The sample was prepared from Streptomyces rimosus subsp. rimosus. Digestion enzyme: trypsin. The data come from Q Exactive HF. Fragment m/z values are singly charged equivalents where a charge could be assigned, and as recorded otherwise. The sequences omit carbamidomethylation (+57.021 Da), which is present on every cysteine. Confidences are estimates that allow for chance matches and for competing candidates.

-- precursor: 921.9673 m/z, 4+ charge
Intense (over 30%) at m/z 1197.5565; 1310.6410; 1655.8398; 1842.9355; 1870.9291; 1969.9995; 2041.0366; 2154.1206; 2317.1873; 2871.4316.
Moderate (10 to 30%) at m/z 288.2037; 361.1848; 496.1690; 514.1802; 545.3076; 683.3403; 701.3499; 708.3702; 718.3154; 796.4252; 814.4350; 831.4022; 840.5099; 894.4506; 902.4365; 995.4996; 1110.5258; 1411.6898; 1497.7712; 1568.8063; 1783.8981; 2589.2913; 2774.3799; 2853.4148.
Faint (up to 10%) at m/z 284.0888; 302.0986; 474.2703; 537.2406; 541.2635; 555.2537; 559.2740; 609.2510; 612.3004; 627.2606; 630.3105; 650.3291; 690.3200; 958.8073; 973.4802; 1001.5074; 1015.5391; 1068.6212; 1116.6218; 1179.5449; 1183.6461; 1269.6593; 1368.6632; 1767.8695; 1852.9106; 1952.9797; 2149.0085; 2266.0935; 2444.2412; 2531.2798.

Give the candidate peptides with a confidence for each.
TEASGLAALPGGAGSQYLAVSQSAAQDDIDRPVAELR
Probability correct: 0.99

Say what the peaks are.
y_2 at 288.2037, y_7 at 840.5099, y_9 at 1068.6212, y_10 at 1183.6461, y_13 at 1497.7712, y_14 at 1568.8063, y_15 at 1655.8398, y_16 at 1783.8981, y_17 at 1870.9291, y_18 at 1969.9995, y_19 at 2041.0366, y_20 at 2154.1206, y_21 at 2317.1873, y_24 at 2589.2913, y_27 at 2774.3799, y_28 at 2871.4316, b_6 at 559.2740, b_7 at 630.3105, b_8 at 701.3499, b_9 at 814.4350, y_17-18 at 1852.9106, y_18-17 at 1952.9797, y_28-18 at 2853.4148, b_6-18 at 541.2635, b_7-18 at 612.3004, b_8-18 at 683.3403, b_9-18 at 796.4252, parent(2+) at 1842.9355

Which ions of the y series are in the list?
y2, y7, y9, y10, y13, y14, y15, y16, y17, y18, y19, y20, y21, y24, y27 and y28.

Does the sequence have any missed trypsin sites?
None were missed.

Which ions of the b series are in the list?
b6, b7, b8 and b9.

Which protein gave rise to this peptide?
15-cis-phytoene desaturase (pds2, A0ABY3YW43), residues 365 to 401.